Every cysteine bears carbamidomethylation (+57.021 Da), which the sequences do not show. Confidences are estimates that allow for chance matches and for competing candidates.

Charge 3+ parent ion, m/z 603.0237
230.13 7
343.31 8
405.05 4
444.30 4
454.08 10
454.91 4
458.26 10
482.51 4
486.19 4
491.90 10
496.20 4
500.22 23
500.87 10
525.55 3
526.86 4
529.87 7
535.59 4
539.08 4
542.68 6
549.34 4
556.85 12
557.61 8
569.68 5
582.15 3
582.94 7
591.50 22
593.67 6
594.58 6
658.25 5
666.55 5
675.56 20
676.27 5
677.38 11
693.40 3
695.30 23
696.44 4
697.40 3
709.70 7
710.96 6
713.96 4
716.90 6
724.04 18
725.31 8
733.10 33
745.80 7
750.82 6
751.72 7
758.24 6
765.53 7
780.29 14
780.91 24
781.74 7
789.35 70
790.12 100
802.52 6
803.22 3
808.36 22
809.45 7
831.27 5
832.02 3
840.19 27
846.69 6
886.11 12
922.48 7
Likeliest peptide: TKIDWNKILSYKIGK (prob. 99%)
Error: +4.9 ppm; Share of listed intensity explained: 46%; Cleavages seen: 7 of 14; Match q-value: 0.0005; Neutral mass: 1806.049 Da
Fragment annotation:
mz,ion
230.13,b2
343.31,b3
458.26,b4
500.22,b8^2
556.85,b9^2
591.50,b10-H2O^2
675.56,y11^2
677.38,y6-H2O
695.30,y6
696.44,y6 iso1
724.04,y12-H2O^2
733.10,y12^2
758.24,b6
780.91,y13-NH3^2 or y13-H2O^2
789.35,y13^2
802.52,b13^2
808.36,y7
809.45,y7 iso1

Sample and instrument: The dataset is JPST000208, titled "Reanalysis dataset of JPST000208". Species of origin: Homo sapiens. Sample details: material: cultured cells; health: colorectal cancer; mixed cell lines: SW480 (non-metastatic) and SW620 (metastatic). Digestion of the proteins employed trypsin. The spectra were recorded on LTQ Orbitrap Velos. Low-resolution MS/MS; allow 0.5 m/z on fragment masses.